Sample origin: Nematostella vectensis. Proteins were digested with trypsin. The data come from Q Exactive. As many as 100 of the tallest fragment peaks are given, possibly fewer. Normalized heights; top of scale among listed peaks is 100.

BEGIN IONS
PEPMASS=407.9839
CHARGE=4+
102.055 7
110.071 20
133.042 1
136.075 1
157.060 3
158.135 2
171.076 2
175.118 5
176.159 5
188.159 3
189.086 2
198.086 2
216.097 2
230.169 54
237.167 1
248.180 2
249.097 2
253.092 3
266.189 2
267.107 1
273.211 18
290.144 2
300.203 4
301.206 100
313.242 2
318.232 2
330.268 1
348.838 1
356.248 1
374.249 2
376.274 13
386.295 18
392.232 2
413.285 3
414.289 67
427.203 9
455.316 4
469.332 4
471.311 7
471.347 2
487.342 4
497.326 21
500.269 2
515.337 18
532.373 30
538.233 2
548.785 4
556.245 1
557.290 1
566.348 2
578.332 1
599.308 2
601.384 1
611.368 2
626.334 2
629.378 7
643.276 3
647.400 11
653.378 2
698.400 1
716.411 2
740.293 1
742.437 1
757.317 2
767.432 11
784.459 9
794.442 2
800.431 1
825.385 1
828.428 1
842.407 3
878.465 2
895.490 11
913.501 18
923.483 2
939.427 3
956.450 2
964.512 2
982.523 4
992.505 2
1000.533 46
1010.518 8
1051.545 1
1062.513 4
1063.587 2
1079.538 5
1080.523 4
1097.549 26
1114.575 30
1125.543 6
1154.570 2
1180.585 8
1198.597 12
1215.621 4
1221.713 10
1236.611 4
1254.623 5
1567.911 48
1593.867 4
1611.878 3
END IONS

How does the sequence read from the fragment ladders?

In neutral form, the 4+ precursor at m/z 407.9839 has a mass of 1627.906 Da.

y ions, from the C-terminus, starting at water plus a proton (19.018):
y1 376.274: +357.256 = K(+229.16)
y2 532.373: +156.099 = R
y3 647.400: +115.027 = D
y4 784.459: +137.059 = H
y5 913.501: +129.042 = E
y6 1000.533: +87.032 = S
y7 1114.575: +114.042 = N
y8 1215.621: +101.046 = T
Subtract the last y ion from the whole peptide (MH+): 413.29 = possibly A + L/I, after taking off the terminal +229.16 (order not shown)

b fragments, read from the N-terminus, starting with one proton (1.007):
b1 301.206: +300.199 = A with the terminal +229.16
b2 414.289: +113.083 = L/I
b3 515.337: +101.048 = T
b4 629.378: +114.041 = N
b5 716.411: +87.033 = S

The match is (tmt)-ALTNSEHDRK(tmt) (calculated mass 1627.905 Da). The steps do not tell L from I, so the letters chosen there are not shown by the ladders.

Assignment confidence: 99%
Explained peaks: [(102.055, "imm. E"), (110.071, "imm. H"), (198.086, "internal-TN-H2O"), (216.097, "internal-TN"), (230.169, "intact tag"), (249.097, "internal-EH-H2O"), (253.092, "internal-HD"), (267.107, "internal-EH"), (273.211, "a1"), (301.206, "b1"), (376.274, "y1"), (386.295, "a2"), (414.289, "b2"), (487.342, "a3"), (497.326, "b3-H2O"), (515.337, "b3"), (532.373, "y2"), (538.233, "internal-EHDR"), (548.785, "y7-H2O++"), (599.308, "y8-H2O++"), (601.384, "a4"), (611.368, "b4-H2O"), (629.378, "b4"), (647.400, "y3"), (698.400, "b5-H2O"), (716.411, "b5"), (767.432, "y4-NH3"), (784.459, "y4"), (828.428, "b6-NH3"), (895.490, "y5-H2O"), (913.501, "y5"), (1000.533, "y6"), (1114.575, "y7"), (1198.597, "y8-NH3"), (1215.621, "y8"), (1236.611, "b9-NH3")]